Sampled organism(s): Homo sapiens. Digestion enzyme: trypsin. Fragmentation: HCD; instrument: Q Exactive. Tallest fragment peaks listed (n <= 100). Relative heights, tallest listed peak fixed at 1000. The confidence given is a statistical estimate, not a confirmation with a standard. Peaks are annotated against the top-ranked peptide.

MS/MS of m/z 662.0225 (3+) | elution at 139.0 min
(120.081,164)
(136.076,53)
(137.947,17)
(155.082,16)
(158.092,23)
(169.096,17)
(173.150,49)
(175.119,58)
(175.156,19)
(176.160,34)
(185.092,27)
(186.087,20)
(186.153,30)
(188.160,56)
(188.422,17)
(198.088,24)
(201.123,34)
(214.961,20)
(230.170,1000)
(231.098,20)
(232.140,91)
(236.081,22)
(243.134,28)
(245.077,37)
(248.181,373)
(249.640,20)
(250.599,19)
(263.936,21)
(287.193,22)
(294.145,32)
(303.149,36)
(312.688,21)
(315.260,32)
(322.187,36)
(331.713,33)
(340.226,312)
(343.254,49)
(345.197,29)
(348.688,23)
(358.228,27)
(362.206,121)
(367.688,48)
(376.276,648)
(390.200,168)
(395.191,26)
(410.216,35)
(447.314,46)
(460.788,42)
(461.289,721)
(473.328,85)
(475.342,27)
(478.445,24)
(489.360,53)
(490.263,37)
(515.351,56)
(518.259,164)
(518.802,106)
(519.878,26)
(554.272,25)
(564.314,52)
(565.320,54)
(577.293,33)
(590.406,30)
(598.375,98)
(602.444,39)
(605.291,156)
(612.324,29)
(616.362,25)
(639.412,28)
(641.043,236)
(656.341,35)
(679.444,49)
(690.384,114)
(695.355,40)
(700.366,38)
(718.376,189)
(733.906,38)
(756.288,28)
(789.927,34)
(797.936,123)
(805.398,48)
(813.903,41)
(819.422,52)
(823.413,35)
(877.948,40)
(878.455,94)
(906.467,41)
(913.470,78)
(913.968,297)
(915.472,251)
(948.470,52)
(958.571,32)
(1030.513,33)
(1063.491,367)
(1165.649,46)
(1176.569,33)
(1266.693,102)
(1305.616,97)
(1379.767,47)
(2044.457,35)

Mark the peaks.
imm(F) 120.08, int SL 201.12, intact tag 230.17, int TE 231.10, int LE 243.13, int ED 245.08, y3-NH3++ 331.71, y3++ 340.23, a1 362.21, y1 376.28, b1 390.20, y5++ 461.29, a2 490.26, y2-NH3 515.35, b2 518.26, y6++ 518.80, a3 577.29, b3 605.29, p-NH3+++ 656.34, y3 679.44, y9++ 690.38, b4-H2O 700.37, b4 718.38, y10++ 733.91, y11++ 797.94, b5 819.42, b6 948.47, b7 1063.49, y7 1165.65, b8 1176.57, y8 1266.69, b9 1305.62, y9 1379.77

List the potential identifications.
[+229.1629]-C[+57.0215]QSLTEDLEFRK[+229.1629]
Conf.: near certain, 99%